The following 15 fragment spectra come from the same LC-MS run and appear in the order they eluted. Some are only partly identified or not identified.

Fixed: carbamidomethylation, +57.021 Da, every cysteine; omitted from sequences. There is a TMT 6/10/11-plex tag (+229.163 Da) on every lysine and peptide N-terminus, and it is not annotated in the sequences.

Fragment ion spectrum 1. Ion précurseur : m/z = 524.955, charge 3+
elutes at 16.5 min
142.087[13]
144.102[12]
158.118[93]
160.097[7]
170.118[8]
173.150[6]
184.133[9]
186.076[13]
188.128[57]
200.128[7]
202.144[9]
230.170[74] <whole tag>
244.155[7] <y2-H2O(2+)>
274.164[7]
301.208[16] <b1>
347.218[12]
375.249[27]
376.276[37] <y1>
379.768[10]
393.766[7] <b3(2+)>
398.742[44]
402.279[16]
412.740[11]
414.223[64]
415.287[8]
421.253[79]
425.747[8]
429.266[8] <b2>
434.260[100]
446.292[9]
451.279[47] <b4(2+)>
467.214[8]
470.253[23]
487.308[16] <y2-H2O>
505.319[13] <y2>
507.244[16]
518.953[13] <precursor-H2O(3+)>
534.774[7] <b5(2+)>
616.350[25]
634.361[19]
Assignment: AQKDEEK and a calcium ion in place of two protons (+37.947 Da), position not fixed by the fragments, fairly confident, 90%
Taxon: Mus musculus

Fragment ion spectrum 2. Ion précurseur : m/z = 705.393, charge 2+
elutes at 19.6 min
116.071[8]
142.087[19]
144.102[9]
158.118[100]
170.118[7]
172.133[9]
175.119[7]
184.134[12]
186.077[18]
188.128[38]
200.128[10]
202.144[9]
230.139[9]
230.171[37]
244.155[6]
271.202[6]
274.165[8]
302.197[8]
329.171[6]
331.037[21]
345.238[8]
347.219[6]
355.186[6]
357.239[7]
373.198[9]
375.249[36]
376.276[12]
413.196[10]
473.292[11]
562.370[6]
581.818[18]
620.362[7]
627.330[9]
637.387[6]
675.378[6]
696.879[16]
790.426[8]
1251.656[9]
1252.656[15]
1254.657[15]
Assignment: no confident match

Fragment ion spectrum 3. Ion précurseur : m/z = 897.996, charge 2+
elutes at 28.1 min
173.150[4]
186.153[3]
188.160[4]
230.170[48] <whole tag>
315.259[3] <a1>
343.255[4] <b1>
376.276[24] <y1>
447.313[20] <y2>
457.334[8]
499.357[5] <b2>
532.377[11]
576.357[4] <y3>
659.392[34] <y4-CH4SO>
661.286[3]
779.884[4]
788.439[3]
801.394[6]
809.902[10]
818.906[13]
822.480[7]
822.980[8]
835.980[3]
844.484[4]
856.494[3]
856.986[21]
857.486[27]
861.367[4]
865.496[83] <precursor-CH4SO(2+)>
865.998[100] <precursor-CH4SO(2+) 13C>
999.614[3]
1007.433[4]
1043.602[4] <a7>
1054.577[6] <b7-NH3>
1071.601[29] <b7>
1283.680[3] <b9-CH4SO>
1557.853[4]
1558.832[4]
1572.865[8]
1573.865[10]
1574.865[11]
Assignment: LRENLTDM(+15.99)EAK isolated at M+1, confident, 99%
Mods: oxidation on M8
Share of listed intensity explained: 66%
Bonds covered: 6 of 10
Taxon: Mus musculus

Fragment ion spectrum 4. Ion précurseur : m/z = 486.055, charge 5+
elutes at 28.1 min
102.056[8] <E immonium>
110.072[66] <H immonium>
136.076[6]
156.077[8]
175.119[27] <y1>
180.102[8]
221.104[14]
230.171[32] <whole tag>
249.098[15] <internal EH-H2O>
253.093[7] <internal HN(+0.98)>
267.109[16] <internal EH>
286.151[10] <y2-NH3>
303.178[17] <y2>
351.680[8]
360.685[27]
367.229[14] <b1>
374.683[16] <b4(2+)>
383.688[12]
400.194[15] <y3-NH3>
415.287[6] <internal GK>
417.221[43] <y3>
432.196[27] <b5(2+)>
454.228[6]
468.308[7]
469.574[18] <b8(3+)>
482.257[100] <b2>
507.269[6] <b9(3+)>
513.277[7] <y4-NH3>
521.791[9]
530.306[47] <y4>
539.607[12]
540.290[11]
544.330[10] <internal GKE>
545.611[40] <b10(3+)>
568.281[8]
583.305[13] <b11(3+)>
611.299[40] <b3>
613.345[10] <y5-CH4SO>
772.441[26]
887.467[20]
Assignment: HDEHN(+0.98)GKELDLM(+15.99)INQR isolated at M+2, fairly confident, 90%
Mods: deamidation on N5 and oxidation on M12
Share of listed intensity explained: 77%
Bonds covered: 13 of 15
Taxon: Mus musculus

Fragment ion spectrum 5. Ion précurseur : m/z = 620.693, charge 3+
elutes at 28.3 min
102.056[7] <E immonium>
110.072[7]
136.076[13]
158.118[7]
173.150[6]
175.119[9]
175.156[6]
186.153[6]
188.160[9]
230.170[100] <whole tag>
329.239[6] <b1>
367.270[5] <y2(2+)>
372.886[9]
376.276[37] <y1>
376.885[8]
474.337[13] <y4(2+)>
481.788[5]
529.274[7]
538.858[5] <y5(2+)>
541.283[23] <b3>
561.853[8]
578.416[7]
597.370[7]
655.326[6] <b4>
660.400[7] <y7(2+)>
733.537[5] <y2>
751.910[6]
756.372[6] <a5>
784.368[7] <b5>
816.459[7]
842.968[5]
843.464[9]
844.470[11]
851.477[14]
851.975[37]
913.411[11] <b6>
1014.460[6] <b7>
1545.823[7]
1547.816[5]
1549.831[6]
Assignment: VD(-18.01)DNEETIKK, tentative, 45% or VDD(-18.01)NEETIKK, tentative, 45%
Too few site-determining ions to place the modification firmly.
Taxon: Mus musculus

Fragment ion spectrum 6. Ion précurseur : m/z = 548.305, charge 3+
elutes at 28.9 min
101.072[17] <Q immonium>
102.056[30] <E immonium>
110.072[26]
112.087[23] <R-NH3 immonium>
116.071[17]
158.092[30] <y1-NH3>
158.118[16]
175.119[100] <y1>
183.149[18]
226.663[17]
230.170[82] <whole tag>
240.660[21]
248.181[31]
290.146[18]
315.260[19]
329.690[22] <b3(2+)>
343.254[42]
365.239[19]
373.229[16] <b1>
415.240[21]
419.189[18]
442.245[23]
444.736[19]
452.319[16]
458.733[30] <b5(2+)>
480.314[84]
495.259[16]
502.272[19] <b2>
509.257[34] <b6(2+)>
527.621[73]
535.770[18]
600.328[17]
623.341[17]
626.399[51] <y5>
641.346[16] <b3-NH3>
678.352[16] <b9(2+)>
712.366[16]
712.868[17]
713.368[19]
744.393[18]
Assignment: E(+14.02)EREETPIQLR, fairly confident, 85% or EE(+14.02)REETPIQLR, doubtful, 5%
Too few site-determining ions to place the modification firmly.
Mods: methylation on E1
Share of listed intensity explained: 43%
Bonds covered: 7 of 10

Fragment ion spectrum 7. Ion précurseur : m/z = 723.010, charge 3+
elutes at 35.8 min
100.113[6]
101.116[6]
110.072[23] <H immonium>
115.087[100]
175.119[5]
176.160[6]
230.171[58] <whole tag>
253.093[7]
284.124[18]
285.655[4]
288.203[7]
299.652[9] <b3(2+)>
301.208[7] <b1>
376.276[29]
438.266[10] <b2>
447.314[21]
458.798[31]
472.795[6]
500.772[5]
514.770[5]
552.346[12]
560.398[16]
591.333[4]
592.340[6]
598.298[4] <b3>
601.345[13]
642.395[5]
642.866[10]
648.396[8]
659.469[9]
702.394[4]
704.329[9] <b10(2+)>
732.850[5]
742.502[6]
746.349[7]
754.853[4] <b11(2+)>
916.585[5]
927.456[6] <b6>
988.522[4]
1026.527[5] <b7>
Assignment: AHCLSEVEHDTM(+15.99)PADLP, doubtful, 35% or AHCLSEVEHDTMP(+15.99)ADLP, doubtful, 5% or AHCLSEVEHDTMPADLP(+15.99), doubtful, 5% or anything else, tentative, 55%
Too few site-determining ions to place the modification firmly.

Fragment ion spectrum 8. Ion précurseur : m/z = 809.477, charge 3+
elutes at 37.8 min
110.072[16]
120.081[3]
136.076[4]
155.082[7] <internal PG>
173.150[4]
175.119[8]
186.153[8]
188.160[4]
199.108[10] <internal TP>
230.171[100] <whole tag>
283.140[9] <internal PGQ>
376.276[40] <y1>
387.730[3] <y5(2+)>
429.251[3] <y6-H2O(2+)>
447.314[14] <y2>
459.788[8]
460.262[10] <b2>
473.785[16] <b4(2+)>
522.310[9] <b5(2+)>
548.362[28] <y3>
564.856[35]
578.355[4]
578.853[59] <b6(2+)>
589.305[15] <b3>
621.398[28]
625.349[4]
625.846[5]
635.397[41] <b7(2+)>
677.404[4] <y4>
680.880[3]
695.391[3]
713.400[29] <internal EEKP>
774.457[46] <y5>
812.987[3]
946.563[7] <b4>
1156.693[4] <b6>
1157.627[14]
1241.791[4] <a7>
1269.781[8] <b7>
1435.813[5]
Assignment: TEEKPLLPGQTPETAK, confident, 99%
Mods: only the fixed ones
Share of listed intensity explained: 74%
Bonds covered: 11 of 15
Specificity: one end was not made by the enzyme

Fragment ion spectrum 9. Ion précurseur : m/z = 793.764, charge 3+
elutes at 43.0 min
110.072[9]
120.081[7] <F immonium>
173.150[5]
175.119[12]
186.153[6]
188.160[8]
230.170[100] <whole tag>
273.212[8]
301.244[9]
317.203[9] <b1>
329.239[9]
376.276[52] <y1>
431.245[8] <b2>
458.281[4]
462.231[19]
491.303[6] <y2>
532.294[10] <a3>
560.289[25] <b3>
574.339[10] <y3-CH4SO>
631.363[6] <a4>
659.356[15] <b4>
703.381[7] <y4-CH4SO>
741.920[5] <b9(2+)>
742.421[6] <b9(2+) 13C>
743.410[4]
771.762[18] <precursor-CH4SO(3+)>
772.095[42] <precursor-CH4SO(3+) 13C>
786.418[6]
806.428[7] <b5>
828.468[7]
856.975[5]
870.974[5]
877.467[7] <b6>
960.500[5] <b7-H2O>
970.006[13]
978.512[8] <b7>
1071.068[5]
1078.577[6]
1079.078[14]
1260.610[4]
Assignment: SNEVFATFKQEM(+15.99)DK isolated at M+2, confident, 99%
Mods: oxidation on M12
Share of listed intensity explained: 69%
Bonds covered: 10 of 13
Taxon: Mus musculus

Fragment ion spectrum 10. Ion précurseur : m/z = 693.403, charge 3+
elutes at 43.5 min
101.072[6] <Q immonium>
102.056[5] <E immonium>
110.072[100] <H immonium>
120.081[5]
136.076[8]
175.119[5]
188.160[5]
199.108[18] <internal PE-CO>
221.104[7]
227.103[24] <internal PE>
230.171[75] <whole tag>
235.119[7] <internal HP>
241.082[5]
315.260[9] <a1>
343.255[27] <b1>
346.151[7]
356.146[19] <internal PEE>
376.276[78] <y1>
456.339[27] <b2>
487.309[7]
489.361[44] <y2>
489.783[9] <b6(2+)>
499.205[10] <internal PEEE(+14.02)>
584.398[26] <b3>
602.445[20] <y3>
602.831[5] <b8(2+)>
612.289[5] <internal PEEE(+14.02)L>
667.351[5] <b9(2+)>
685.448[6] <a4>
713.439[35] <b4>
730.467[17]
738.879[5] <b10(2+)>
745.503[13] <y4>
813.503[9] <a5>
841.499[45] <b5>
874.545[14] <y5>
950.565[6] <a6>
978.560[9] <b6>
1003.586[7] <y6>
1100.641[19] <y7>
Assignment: LIQEQHPEEE(+14.02)LIK, fairly confident, 90%
Mods: methylation on E10
Share of listed intensity explained: 91%
Bonds covered: 12 of 12
Taxon: Mus musculus

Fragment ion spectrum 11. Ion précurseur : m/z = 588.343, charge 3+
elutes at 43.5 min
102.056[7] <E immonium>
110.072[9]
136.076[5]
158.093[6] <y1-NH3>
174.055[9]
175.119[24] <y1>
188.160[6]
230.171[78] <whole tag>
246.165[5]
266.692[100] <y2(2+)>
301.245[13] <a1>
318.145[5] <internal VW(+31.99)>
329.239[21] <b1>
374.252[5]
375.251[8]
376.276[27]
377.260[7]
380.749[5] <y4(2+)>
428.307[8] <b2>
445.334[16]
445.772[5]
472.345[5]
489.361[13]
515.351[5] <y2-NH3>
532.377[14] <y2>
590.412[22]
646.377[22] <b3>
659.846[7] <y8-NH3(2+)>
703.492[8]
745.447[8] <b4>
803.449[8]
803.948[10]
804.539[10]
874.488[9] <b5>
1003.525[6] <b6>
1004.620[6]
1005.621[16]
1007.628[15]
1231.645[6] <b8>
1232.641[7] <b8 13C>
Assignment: VVW(+31.99)VEEIDKR, tentative, 45% or VVW(+31.99)VEELDKR, tentative, 45%
The sequence fits with Ile and with Leu.

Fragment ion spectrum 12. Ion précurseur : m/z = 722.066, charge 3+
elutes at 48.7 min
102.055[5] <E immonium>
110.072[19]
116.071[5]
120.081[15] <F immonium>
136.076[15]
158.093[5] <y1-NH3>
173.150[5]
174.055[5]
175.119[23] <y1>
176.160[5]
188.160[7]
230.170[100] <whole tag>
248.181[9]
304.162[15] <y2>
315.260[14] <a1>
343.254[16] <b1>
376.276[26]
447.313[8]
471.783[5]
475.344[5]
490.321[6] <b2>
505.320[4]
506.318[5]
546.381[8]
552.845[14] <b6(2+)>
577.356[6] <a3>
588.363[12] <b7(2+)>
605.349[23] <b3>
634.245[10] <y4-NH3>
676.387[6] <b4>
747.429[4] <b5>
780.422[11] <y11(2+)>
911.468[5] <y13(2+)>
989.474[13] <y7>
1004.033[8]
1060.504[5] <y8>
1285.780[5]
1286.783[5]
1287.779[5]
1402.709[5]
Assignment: IFDAAKAPIQW(+31.99)EER, fairly confident, 85% or anything else, doubtful, 15%
Mods: dioxidation on W11
Share of listed intensity explained: 66%
Bonds covered: 9 of 13
Taxon: Mus musculus

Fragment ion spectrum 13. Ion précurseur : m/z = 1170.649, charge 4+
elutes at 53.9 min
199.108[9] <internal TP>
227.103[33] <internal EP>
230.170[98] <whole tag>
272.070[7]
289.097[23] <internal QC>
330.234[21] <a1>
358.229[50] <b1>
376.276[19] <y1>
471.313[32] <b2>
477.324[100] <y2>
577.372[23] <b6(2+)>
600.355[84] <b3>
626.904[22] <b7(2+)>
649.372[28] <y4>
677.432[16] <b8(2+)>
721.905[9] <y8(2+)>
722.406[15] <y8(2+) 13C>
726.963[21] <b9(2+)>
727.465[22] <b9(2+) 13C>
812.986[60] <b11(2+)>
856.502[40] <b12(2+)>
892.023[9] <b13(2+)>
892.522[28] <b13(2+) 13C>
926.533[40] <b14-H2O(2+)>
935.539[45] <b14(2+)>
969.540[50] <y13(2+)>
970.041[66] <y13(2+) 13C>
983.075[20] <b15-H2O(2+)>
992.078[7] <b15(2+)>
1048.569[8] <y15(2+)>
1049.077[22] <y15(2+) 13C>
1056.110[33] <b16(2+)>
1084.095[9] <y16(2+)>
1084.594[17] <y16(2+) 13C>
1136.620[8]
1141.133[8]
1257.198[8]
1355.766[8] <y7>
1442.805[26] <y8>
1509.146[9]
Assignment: QLEPVKVTVGDSASLQCQLAGTPEIGVSWYKGDTK isolated at M+1, confident, 98%
Mods: only the fixed ones
Share of listed intensity explained: 97%
Bonds covered: 21 of 34
Taxon: Mus musculus

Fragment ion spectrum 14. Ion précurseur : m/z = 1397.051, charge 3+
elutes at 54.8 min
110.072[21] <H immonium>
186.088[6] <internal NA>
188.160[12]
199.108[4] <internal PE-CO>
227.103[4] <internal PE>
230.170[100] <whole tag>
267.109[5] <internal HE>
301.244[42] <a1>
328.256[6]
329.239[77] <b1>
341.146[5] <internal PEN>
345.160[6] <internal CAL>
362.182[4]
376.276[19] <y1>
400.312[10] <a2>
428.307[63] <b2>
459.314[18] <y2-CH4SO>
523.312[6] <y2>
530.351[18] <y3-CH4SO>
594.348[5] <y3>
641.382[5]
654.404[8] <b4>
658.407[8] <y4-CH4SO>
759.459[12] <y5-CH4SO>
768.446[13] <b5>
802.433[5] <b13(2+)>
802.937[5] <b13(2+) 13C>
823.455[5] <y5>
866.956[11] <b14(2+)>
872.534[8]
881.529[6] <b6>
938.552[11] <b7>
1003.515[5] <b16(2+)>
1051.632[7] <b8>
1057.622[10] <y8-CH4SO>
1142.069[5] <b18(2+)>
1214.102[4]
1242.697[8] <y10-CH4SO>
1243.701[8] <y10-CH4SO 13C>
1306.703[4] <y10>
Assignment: VVPENLGLQEGTHELCYNAACALIGQGQLTQAM(+15.99)K isolated at M+1, fairly confident, 90%
Mods: oxidation on M33
Share of listed intensity explained: 93%
Bonds covered: 16 of 33
Taxon: Mus musculus

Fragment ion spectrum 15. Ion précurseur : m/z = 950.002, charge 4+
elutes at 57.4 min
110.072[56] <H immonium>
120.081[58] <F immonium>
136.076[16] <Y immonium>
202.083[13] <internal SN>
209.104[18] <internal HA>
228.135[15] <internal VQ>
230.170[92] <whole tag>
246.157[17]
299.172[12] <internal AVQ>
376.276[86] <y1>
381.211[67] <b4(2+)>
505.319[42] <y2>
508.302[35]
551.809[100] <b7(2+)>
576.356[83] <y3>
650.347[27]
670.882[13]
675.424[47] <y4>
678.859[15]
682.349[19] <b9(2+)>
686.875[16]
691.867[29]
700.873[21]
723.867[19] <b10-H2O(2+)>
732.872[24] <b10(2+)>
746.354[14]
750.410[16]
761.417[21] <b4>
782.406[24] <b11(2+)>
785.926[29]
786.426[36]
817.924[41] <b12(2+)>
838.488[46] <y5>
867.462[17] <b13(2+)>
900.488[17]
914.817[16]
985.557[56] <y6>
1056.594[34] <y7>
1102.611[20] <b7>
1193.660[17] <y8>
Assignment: YRPDLIDM(+15.99)NTVAVQSNLANLEHAFYVAEK isolated at M+1, leaning, 80% or YRPDLIDM(+15.99)NTVAVQSNLAN(+0.98)LEHAFYVAEK, doubtful, 15%
The extra dalton could be deamidation or an isotope peak.
Taxon: Mus musculus

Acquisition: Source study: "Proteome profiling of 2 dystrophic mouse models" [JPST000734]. The sample was prepared from Mus musculus. Digestion protease: trypsin. Instrument: Q Exactive; fragmentation: HCD.